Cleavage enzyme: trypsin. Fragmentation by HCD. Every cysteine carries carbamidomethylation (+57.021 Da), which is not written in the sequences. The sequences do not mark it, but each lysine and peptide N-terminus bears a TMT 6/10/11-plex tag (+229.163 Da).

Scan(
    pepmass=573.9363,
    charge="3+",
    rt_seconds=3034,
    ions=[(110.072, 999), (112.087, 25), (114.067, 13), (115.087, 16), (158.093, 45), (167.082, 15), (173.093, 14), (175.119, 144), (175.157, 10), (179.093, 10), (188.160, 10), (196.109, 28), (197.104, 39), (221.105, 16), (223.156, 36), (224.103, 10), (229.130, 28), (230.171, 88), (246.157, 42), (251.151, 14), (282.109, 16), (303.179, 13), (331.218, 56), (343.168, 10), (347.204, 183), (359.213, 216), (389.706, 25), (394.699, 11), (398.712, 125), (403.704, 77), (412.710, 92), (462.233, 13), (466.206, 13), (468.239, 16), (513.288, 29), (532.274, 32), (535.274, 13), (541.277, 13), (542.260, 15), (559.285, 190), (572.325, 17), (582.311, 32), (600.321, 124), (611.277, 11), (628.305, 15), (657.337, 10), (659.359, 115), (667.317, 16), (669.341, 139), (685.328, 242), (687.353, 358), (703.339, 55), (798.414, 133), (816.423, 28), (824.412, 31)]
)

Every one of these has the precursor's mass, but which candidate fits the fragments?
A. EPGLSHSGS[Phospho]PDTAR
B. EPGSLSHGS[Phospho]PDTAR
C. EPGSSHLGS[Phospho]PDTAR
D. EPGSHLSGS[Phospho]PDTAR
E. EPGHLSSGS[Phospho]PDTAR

Candidate C.

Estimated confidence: confident
Explained peaks:
110.072,H immonium
687.353,b5
685.328,y7-H3PO4
359.213,b1
559.285,y5
347.204,y3
175.119,y1
669.341,b5-H2O
798.414,y8-H3PO4
600.321,b4
659.359,a5
412.710,b6^2
230.171,whole tag
403.704,b6-H2O^2
331.218,a1
158.093,y1-NH3
246.157,y2
223.156,internal-HL-CO
532.274,b9-H3PO4^2
582.311,b4-H2O
824.412,b6
513.288,b3
229.130,y2-NH3
112.087,R-NH3 immonium
572.325,a4
468.239,y9-H3PO4^2
542.260,y5-NH3
628.305,y6-H3PO4
173.093,internal-TA
251.151,internal-HL
462.233,y4
541.277,prec-H3PO4^3
466.206,internal-PGSSH
343.168,y7-H3PO4^2